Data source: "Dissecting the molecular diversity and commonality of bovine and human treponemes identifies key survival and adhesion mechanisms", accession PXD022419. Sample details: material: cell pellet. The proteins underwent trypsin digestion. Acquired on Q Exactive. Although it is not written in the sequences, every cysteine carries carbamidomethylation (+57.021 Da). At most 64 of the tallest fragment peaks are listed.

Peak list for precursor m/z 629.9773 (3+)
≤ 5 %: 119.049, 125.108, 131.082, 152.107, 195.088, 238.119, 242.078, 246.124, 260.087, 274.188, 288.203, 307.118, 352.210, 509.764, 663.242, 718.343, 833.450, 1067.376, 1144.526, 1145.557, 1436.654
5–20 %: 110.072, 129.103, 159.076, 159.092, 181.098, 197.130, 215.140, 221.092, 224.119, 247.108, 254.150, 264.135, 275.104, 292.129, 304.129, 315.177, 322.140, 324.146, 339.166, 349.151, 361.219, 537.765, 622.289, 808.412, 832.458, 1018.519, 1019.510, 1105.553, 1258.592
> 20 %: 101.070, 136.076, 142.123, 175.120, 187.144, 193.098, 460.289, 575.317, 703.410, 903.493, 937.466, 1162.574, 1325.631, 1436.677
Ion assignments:
175.120  y1 +R
274.188  y2 +V
361.219  y3 +S
460.289  y4 +V
575.317  y5 +D
703.410  y6 +K
352.210  y6 2+
832.458  y7 +E
903.493  y8 +A
1018.519  y9 +D
509.764  y9 2+
1105.553  y10 +S
1162.574  y11 +G
1325.631  y12 +Y
215.140  b2 +IT
1145.557  y11-NH3
718.343  y13-H2O 2+
197.130  b2-H2O
254.150  b3-H2O
187.144  a2
131.082  internal TG-CO
159.076  internal TG
193.098  internal GY-CO
221.092  internal GY
242.078  internal GSD-H2O
260.087  internal GSD
264.135  internal YQ-CO
292.129  internal YQ
304.129  internal TGY-H2O
322.140  internal TGY
349.151  internal GYQ
136.076  Y immonium
Shortlist:
* ITGYQYGSDAEKDVSVR (prob. 99%)
PTMs: none
Formula: C81H126N22O30
Calculated mass: 1886.9010 Da
Precursor error: +4.8 ppm
Intensity explained: 71%
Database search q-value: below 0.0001
Protein: Alanine--tRNA ligase (alaS, A0AA87NP49)
Protein positions: 265-281
Order taken from the database: I1-T2, G3-Q5